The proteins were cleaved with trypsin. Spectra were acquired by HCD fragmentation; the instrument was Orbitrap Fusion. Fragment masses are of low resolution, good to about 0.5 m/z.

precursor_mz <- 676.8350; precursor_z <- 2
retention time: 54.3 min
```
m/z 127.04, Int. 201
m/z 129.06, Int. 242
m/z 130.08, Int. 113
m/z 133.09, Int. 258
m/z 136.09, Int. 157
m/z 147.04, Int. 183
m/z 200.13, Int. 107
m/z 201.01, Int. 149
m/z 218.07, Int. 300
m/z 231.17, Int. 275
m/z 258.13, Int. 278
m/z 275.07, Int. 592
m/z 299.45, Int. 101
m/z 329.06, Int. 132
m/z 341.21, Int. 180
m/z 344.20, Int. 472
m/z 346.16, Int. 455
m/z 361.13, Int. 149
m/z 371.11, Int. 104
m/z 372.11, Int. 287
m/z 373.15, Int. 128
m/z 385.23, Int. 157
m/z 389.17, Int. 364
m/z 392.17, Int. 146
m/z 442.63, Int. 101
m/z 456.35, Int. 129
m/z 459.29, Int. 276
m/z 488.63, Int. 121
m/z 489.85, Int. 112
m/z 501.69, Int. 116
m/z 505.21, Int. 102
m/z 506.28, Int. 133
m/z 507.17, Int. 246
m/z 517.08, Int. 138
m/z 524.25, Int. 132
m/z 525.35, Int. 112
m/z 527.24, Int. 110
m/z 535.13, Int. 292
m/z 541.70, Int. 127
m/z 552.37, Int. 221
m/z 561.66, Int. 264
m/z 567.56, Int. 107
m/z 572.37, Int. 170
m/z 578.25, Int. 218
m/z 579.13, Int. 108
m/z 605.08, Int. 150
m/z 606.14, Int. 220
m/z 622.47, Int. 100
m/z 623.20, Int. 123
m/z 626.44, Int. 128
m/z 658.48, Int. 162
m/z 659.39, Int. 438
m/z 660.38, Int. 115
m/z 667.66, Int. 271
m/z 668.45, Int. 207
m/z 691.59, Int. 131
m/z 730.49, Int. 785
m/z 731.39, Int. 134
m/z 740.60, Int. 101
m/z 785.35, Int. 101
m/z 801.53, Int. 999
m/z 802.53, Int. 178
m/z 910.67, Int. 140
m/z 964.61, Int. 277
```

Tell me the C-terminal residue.
K, lysine.

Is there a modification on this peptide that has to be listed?
Yes, modified as follows: carbamidomethylation on C1.

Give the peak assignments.
y_1 +K	147.04
y_3 +AQ	346.16
y_4 +L	459.29
y_5 +L	572.37
y_6 +S	659.39
y_7 +A	730.49
y_8 +A	801.53
y_9 +Y	964.61
b_2 +C[+57.0215]G	218.07
b_3 +G	275.07
b_4 +N	389.17
b_6 +YA	623.20
y_1-H2O	129.06
y_2-NH3	258.13
b_2-H2O	200.13
b_4-H2O	371.11
b_4-NH3	372.11
b_5-NH3	535.13
a_1	133.09
a_4	361.13
a_5	524.25
imm Y	136.09
y_6 iso1	660.38
y_7 iso1	731.39
y_8 iso1	802.53

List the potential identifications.
C[+57.0215]GGNYAASLLAQK
Probability: 0.95

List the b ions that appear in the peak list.
b2, b3, b4 and b6.

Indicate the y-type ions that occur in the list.
y1, y3, y4, y5, y6, y7, y8 and y9.

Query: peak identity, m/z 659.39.
At m/z 659.39 the ion is y_6, which denotes the last 6 residues (SLLAQK), charge 1+.